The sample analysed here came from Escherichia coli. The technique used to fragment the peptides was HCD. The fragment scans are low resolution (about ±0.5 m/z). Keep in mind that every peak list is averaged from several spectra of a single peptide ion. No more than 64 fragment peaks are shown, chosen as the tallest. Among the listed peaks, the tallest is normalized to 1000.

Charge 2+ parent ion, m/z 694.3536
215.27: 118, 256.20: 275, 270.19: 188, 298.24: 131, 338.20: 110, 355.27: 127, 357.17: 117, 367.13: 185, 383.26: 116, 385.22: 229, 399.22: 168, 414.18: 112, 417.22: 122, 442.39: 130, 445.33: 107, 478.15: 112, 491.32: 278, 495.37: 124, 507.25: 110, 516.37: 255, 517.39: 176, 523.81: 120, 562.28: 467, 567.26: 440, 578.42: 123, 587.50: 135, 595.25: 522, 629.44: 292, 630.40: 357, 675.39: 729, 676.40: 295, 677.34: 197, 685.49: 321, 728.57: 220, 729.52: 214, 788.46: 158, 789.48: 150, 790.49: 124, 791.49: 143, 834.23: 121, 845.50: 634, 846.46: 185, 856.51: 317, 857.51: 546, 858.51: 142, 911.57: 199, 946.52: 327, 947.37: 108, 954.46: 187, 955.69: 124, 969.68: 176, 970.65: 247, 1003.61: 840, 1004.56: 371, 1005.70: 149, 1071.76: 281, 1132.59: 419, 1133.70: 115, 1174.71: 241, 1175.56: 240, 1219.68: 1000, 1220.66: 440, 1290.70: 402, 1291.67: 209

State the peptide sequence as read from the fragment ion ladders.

Converting the precursor at m/z 694.3536 (2+) to neutral mass gives 1386.693 Da.

y ladder (C-terminus first), start = water + proton (19.018):
y 491.32: +472.30 = a gap (residues unknown)
y 562.28: +70.96 = A
y 675.39: +113.11 = L/I
y 788.46: +113.07 = L/I
y 845.50: +57.04 = G
y 946.52: +101.02 = T
y 1003.61: +57.09 = G
y 1132.59: +128.98 = E
y 1219.68: +87.09 = S
y 1290.70: +71.02 = A
From the last y ion to the whole peptide (MH+): 97.00 = P

Beginning at a proton (1.007), read the b ions from the N-terminus:
b 256.20: +255.19 = a gap consistent with R + V
b 385.22: +129.02 = E
b 954.46: +569.24 = a gap (residues unknown)
Remaining mass between the last b ion and MH+ - H2O: 415.23 = a gap (residues unknown)

Across the two ladders, b 954.46 to the complement of y 491.32: 57.07 = G

Combined: PASEGTGLLAG(415.23 Da). These steps give only the mass of each gap. L is written for L/I.

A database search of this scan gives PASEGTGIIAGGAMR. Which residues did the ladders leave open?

GAMR weighs 415.200, for the gap of 415.23.
Whole peptide: calculated 1386.693 Da, measured 1386.693.

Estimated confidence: secure
Fragment ions:
b3: 256.20
y7^2: 338.20
a4: 357.17
b4-18: 367.13
b4: 385.22
a5: 414.18
y4-17: 417.22
y5: 491.32
y6: 562.28
y12^2: 567.26
y7: 675.39
y7 isotope: 676.40
parent-18^2: 685.49
y8: 788.46
y9: 845.50
y9 isotope: 846.46
y10: 946.52
y10 isotope: 947.37
b11: 954.46
y11: 1003.61
y11 isotope: 1004.56
y12: 1132.59
y12 isotope: 1133.70
y13: 1219.68
y13 isotope: 1220.66
y14: 1290.70
y14 isotope: 1291.67